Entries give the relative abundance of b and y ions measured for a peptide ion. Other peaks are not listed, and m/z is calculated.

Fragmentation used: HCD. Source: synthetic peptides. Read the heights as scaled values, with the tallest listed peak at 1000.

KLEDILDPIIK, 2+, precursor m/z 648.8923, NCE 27
* 470.334;1000 = y4
* 827.451;844 = b7
* 1055.598;346 = y9
* 1037.588;270 = b9
* 1168.682;255 = y10
* 260.197;192 = y2
* 147.113;143 = y1
* 1150.672;142 = b10
* 698.445;136 = y6
* 811.529;121 = y7
* 926.556;118 = y8
* 486.256;114 = b4
* 242.186;109 = b2
* 599.340;96 = b5
* 585.361;77 = y5
* 462.755;73 = b8^2
* 371.229;65 = b3
* 712.424;63 = b6
* 924.504;32 = b8
* 519.297;18 = b9^2
* 575.840;12 = b10^2
* 373.281;9 = y3
* 584.845;8 = y10^2

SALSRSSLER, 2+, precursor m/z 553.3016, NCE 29
* 175.119;1000 = y1
* 931.484;843 = b9
* 591.310;276 = y5
* 159.076;273 = b2
* 802.442;188 = b8
* 515.294;144 = b5
* 272.160;138 = b3
* 504.278;70 = y4
* 474.267;69 = y8^2
* 689.358;39 = b7
* 417.246;36 = y3
* 304.162;28 = y2
* 602.326;24 = b6
* 359.193;23 = b4

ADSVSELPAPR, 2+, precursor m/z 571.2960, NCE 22
* 769.420;1000 = y7
* 440.262;951 = y4
* 553.346;264 = y5
* 682.388;225 = y6
* 702.330;192 = b7
* 274.103;168 = b3
* 373.172;136 = b4
* 868.489;95 = y8
* 478.264;91 = y9^2
* 955.521;86 = y9
* 187.071;85 = b2
* 272.172;84 = y2
* 589.246;76 = b6
* 460.204;53 = b5
* 343.209;40 = y3
* 434.748;26 = y8^2
* 870.420;24 = b9
* 799.383;16 = b8
* 535.777;14 = y10^2
* 175.119;6 = y1
* 967.473;3 = b10

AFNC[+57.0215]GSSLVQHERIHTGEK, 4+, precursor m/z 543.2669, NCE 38
* 147.113;1000 = y1
* 667.352;537 = y11^2
* 839.437;450 = y15^2
* 434.225;425 = y4
* 723.894;402 = y12^2
* 617.818;382 = y10^2
* 553.789;316 = y9^2
* 767.410;314 = y13^2
* 333.177;298 = y3
* 810.926;266 = y14^2
* 684.367;228 = y6
* 219.113;220 = b2
* 485.259;166 = y8^2
* 571.283;164 = y5
* 1234.629;158 = y10
* 1106.570;152 = y9
* 276.155;119 = y2
* 482.932;107 = y12^3
* 969.511;103 = y8
* 286.145;102 = y5^2

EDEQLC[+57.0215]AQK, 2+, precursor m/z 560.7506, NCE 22
* 506.239;1000 = y4
* 619.323;662 = y5
* 346.208;432 = y3
* 147.113;306 = y1
* 747.382;233 = y6
* 876.424;187 = y7
* 275.171;161 = y2
* 245.077;146 = b2
* 438.716;124 = y7^2
* 615.262;103 = b5
* 374.195;101 = y6^2
* 502.178;67 = b4
* 374.119;59 = b3
* 974.388;49 = b8
* 775.293;44 = b6
* 496.229;43 = y8^2
* 846.330;33 = b7
* 991.451;32 = y8

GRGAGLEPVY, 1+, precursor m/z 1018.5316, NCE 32
* 641.337;1000 = b7
* 378.202;247 = y3
* 214.130;126 = b2
* 837.458;85 = b9
* 512.294;85 = b6
* 271.151;61 = b3
* 507.245;54 = y4
* 281.150;49 = y2

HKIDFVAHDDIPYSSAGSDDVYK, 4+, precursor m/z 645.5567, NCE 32
* 646.325;1000 = b11^2
* 589.783;464 = b10^2
* 783.352;440 = y7
* 854.389;184 = y8
* 310.176;99 = y2
* 941.421;93 = y9
* 776.383;90 = b13^2
* 694.852;79 = b12^2
* 1028.453;71 = y10
* 1028.474;71 = b19^2
* 726.330;70 = y6
* 1291.643;62 = b11
* 266.161;54 = b2
* 639.298;49 = y5
* 393.524;47 = b10^3
* 532.270;45 = b9^2
* 524.271;40 = y4
* 409.245;37 = y3
* 147.113;34 = y1
* 1178.559;32 = b10
* 740.409;28 = b6
* 474.756;25 = b8^2
* 463.570;22 = b12^3
* 431.219;22 = b11^3
* 819.899;21 = b14^2
* 494.272;16 = b4
* 1191.516;10 = y11
* 863.415;9 = b15^2
* 427.698;7 = y8^2